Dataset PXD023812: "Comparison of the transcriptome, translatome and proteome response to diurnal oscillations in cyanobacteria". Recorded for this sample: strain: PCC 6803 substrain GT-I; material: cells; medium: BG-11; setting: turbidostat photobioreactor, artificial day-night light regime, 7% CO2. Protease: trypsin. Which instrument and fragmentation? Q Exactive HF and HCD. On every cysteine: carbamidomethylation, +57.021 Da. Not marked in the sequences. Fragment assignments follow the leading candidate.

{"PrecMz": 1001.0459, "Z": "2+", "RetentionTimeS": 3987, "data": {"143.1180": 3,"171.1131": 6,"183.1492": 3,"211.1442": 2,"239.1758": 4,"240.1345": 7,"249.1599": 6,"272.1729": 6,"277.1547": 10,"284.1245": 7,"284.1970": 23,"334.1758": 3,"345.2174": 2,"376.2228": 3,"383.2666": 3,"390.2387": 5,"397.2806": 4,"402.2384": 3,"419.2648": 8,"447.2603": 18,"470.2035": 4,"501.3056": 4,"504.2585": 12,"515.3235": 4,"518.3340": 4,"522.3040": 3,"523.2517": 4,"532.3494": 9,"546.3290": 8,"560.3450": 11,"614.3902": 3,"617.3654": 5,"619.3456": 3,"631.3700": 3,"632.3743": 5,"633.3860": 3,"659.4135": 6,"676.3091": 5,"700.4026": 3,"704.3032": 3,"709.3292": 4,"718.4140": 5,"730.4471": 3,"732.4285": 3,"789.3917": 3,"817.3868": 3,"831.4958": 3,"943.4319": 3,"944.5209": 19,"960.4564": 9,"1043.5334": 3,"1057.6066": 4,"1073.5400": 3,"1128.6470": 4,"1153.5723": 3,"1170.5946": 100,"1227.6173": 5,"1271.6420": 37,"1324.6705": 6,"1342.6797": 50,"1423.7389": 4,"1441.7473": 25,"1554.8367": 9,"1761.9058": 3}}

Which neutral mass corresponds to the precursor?
From (m/z − 1.00728) × 2 we get 2000.077 Da.

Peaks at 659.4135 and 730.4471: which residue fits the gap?
With a residue mass of 71.0371, alanine (A) matches the gap of 71.0336.

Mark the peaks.
* 272.1729 = y(2) +PR
* 504.2585 = y(4) +MT
* 676.3091 = y(6) +GD
* 789.3917 = y(7) +L
* 960.4564 = y(9) +GN
* 1073.5400 = y(10) +I
* 1170.5946 = y(11) +P
* 1271.6420 = y(12) +T
* 1342.6797 = y(13) +A
* 1441.7473 = y(14) +V
* 1554.8367 = y(15) +L
* 171.1131 = b(2) +GI
* 284.1970 = b(3) +L
* 447.2603 = b(4) +Y
* 560.3450 = b(5) +L
* 659.4135 = b(6) +V
* 730.4471 = b(7) +A
* 831.4958 = b(8) +T
* 943.4319 = y(9)-17
* 1153.5723 = y(11)-17
* 1324.6705 = y(13)-18
* 1423.7389 = y(14)-18
* 143.1180 = a(2)
* 419.2648 = a(4)
* 532.3494 = a(5)
* 183.1492 = int PI-28
* 211.1442 = int PI
* 249.1599 = int LY-28
* 277.1547 = int LY
* 376.2228 = int YLV
* 390.2387 = int ILY

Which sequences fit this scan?
GILYLVATPIGNLGDMTPR (very high, 99%)

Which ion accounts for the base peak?
m/z 1170.5946 is y(11): the last 11 residues (PIGNLGDMTPR), charge 1+.

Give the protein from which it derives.
Ribosomal RNA small subunit methyltransferase I (rsmI, P74038), residues 2 to 20.